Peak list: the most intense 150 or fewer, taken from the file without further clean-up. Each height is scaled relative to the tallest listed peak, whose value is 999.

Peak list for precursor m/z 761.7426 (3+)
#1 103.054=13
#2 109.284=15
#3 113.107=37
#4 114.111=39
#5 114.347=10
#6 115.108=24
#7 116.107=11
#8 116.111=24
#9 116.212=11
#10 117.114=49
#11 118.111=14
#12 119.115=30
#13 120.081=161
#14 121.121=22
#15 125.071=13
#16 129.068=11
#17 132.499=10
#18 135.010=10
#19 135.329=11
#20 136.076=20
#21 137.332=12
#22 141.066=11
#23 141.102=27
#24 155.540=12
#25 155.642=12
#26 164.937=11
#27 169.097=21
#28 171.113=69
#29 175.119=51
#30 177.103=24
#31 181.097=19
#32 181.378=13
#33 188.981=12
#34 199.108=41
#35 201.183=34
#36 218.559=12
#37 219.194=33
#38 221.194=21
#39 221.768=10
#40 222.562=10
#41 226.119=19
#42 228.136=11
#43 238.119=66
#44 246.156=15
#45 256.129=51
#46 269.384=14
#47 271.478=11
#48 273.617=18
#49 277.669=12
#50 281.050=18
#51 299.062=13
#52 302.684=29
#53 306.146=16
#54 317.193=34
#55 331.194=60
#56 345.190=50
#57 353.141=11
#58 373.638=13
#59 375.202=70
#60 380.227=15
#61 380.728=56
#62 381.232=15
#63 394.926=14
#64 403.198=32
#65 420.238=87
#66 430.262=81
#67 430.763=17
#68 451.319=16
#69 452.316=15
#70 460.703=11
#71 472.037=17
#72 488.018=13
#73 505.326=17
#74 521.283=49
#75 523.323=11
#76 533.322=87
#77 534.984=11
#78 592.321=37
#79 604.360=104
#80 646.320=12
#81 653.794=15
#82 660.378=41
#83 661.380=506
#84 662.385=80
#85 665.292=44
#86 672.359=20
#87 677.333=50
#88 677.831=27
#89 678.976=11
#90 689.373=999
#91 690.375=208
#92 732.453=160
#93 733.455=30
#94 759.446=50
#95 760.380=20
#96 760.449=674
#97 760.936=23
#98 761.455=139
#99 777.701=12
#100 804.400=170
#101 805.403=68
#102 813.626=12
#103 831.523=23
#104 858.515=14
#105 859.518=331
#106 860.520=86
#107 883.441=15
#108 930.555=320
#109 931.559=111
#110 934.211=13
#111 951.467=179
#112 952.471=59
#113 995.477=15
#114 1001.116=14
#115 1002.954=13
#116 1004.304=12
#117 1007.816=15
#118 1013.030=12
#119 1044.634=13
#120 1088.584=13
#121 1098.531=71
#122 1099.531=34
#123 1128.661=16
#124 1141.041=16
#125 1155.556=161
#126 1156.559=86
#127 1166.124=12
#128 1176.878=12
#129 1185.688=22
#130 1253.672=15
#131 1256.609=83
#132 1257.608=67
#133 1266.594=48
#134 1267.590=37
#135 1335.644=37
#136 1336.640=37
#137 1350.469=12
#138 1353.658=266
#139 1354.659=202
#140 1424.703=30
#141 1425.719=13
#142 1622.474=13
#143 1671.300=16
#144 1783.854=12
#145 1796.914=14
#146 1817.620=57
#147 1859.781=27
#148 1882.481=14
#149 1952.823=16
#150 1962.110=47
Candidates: {"(itraq8)-DLAGVVAPTGFFDPAGFAAR": "firm"}
Modified residues: an iTRAQ 8-plex tag on the N-terminus
Precursor mass error: +2.5 ppm
Explained intensity: 67%
Observed mass: 2282.206 Da
Fragment assignments:
175.119  y1
246.156  y2
317.193  y3
521.283  y5
592.321  y6
689.373  y7
345.190  y7^2+
804.400  y8
951.467  y9
1098.531  y10
1155.556  y11
1256.609  y12
1353.658  y13
677.333  y13^2+
1424.703  y14
420.238  b1
533.322  b2
604.360  b3
661.380  b4
859.518  b6
930.555  b7
1128.661  b9
1185.688  b10
1335.644  y13-18
505.326  a2
831.523  a6
129.068  internal AG
141.102  internal AP-28
169.097  internal AP
171.113  internal VA
181.097  internal PT-18
199.108  internal PT
226.119  internal PAG
228.136  internal AGV
238.119  internal PTG-18
256.129  internal PTG
306.146  internal TGF
403.198  internal PTGF
665.292  internal PTGFFD
113.107  reporter
114.111  reporter
115.108  reporter
116.107  reporter
116.111  reporter
117.114  reporter
118.111  reporter
119.115  reporter
121.121  reporter
662.385  b4 13C
677.831  y13^2+ 13C
690.375  y7 13C
805.403  y8 13C
860.520  b6 13C
931.559  b7 13C
952.471  y9 13C
1099.531  y10 13C
1156.559  y11 13C
1257.608  y12 13C
1336.640  y13-18 13C
1354.659  y13 13C
1425.719  y14 13C

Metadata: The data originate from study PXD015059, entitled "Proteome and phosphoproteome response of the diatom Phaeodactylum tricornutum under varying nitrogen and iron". Sample organism: Phaeodactylum tricornutum. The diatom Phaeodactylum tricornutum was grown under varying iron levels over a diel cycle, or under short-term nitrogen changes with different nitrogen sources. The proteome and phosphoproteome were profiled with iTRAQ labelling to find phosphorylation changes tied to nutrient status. Sample conditions: material: cells; fraction: fraction 2. Recorded on LTQ Orbitrap Velos.